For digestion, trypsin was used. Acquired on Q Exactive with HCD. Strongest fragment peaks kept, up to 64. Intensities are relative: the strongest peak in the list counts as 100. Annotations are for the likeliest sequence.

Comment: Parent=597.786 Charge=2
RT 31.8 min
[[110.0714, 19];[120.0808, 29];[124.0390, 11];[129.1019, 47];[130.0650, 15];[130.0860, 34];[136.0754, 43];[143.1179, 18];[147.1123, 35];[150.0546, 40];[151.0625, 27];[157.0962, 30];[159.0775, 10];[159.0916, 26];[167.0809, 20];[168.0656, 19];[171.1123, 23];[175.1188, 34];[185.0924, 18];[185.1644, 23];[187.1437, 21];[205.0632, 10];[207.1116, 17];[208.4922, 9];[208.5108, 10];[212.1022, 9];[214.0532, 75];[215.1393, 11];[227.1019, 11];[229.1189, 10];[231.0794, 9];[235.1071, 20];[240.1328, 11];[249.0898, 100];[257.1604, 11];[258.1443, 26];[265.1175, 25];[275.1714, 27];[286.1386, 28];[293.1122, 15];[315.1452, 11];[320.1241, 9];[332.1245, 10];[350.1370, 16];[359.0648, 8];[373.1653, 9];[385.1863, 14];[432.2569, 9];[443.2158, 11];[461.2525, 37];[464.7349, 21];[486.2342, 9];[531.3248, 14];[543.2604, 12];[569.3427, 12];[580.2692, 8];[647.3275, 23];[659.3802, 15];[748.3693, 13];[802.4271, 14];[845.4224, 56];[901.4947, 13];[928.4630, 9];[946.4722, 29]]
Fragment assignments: 147.1123 -> y1, 275.1714 -> y2, 461.2525 -> y3, 647.3275 -> y4, 748.3693 -> y5, 845.4224 -> y6, 946.4722 -> y7, 249.0898 -> b2, 350.1370 -> b3, 129.1019 -> y1-H2O, 130.0860 -> y1-NH3, 257.1604 -> y2-H2O, 258.1443 -> y2-NH3, 928.4630 -> y7-H2O, 464.7349 -> y7-H2O++, 185.0924 -> b2-CH4SO, 231.0794 -> b2-H2O, 286.1386 -> b3-CH4SO, 332.1245 -> b3-H2O, 385.1863 -> internal PTW, 486.2342 -> internal TPTW, 159.0916 -> W immonium
Call: TM[Oxidation]TPTWWQK
Probability: 0.99
PTMs: oxidation on M2
Chemical formula: C55H79N13O15S
Theoretical neutral mass: 1193.5539 Da
Explained intensity: 44%
Bond coverage: 7 of 8
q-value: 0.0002